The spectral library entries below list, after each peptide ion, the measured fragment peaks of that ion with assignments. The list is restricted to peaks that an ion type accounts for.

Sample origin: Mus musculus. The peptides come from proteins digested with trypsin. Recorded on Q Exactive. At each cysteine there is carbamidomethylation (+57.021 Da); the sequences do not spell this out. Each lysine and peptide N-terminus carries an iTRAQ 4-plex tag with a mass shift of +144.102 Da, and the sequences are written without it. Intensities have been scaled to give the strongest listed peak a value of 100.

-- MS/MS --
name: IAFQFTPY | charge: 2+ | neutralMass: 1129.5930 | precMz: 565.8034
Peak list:
m/z 101.071 intensiteit 2 (Q immonium); m/z 120.081 intensiteit 28 (F immonium); m/z 136.076 intensiteit 9 (Y immonium); m/z 145.108 intensiteit 10 (intact tag)
m/z 182.081 intensiteit 2 (y1); m/z 199.107 intensiteit 2 (internal-TP); m/z 230.199 intensiteit 3 (a1); m/z 249.123 intensiteit 3 (internal-FT)
m/z 258.193 intensiteit 10 (b1); m/z 276.134 intensiteit 3 (internal-FQ); m/z 279.134 intensiteit 100 (y2); m/z 329.230 intensiteit 17 (b2)
m/z 380.181 intensiteit 3 (y3); m/z 448.304 intensiteit 15 (a3); m/z 476.299 intensiteit 35 (b3); m/z 576.363 intensiteit 10 (a4)
m/z 604.358 intensiteit 53 (b4); m/z 723.432 intensiteit 7 (a5); m/z 751.426 intensiteit 12 (b5); m/z 834.464 intensiteit 6 (b6-H2O)
Confidence: 99%

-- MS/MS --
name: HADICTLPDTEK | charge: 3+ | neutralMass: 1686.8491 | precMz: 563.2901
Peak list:
m/z 110.071 intensiteit 16 (H immonium); m/z 133.043 intensiteit 11 (C(cam) immonium); m/z 145.108 intensiteit 18 (intact tag); m/z 185.092 intensiteit 11 (internal-PD-CO)
m/z 213.087 intensiteit 16 (internal-PD); m/z 234.620 intensiteit 21 (b3^2+); m/z 282.169 intensiteit 9 (b1); m/z 291.163 intensiteit 7 (b4^2+)
m/z 291.215 intensiteit 70 (y1); m/z 353.206 intensiteit 7 (b2); m/z 358.191 intensiteit 7 (y5-H2O^2+); m/z 367.194 intensiteit 22 (y5^2+)
m/z 402.247 intensiteit 12 (y2-H2O); m/z 420.258 intensiteit 16 (y2); m/z 468.233 intensiteit 100 (b3); m/z 521.306 intensiteit 59 (y3)
m/z 553.322 intensiteit 7 (a4); m/z 581.317 intensiteit 46 (b4); m/z 618.323 intensiteit 9 (y4-H2O); m/z 636.333 intensiteit 34 (y4)
m/z 715.375 intensiteit 9 (y5-H2O); m/z 733.385 intensiteit 90 (y5); m/z 741.348 intensiteit 15 (b5); m/z 824.384 intensiteit 27 (b6-H2O)
Confidence: 99%

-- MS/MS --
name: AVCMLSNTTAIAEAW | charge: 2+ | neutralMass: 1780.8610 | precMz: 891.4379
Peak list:
m/z 157.133 intensiteit 13 (internal-AI-CO); m/z 159.092 intensiteit 18 (W immonium); m/z 173.092 intensiteit 18 (internal-TA); m/z 185.128 intensiteit 17 (internal-AI)
m/z 201.087 intensiteit 36 (internal-AE); m/z 205.097 intensiteit 47 (y1); m/z 216.145 intensiteit 12 (b1); m/z 272.124 intensiteit 10 (internal-AEA)
m/z 276.134 intensiteit 25 (y2); m/z 315.215 intensiteit 19 (b2); m/z 475.245 intensiteit 59 (b3); m/z 578.291 intensiteit 18 (a4)
m/z 606.286 intensiteit 100 (b4); m/z 691.375 intensiteit 12 (a5); m/z 719.370 intensiteit 89 (b5); m/z 788.392 intensiteit 26 (b6-H2O)
m/z 806.403 intensiteit 39 (b6); m/z 902.433 intensiteit 12 (b7-H2O); m/z 920.445 intensiteit 26 (b7); m/z 1003.481 intensiteit 13 (b8-H2O)
m/z 1021.494 intensiteit 13 (b8); m/z 1104.529 intensiteit 18 (b9-H2O); m/z 1175.572 intensiteit 17 (b10-H2O)
Confidence: 99%

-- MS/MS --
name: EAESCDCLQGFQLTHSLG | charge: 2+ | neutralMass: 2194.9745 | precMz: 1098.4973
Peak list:
m/z 110.071 intensiteit 90 (H immonium); m/z 120.081 intensiteit 31 (F immonium); m/z 145.109 intensiteit 20 (intact tag); m/z 225.098 intensiteit 42 (internal-HS)
m/z 239.114 intensiteit 42 (internal-TH); m/z 246.156 intensiteit 40 (a1); m/z 274.151 intensiteit 51 (b1); m/z 276.134 intensiteit 17 (internal-FQ)
m/z 333.157 intensiteit 17 (internal-QGF); m/z 345.189 intensiteit 31 (b2); m/z 395.202 intensiteit 20 (y4-H2O); m/z 413.214 intensiteit 29 (y4)
m/z 446.235 intensiteit 25 (a3); m/z 474.230 intensiteit 65 (b3); m/z 543.255 intensiteit 13 (b4-H2O); m/z 561.262 intensiteit 36 (b4)
m/z 693.302 intensiteit 14 (a5); m/z 703.285 intensiteit 11 (b5-H2O); m/z 721.293 intensiteit 14 (b5); m/z 836.321 intensiteit 100 (b6)
m/z 968.356 intensiteit 24 (a7); m/z 978.339 intensiteit 11 (b7-H2O); m/z 996.351 intensiteit 51 (b7); m/z 1109.444 intensiteit 25 (b8)
m/z 1237.496 intensiteit 17 (b9); m/z 1294.517 intensiteit 15 (b10)
Confidence: 99%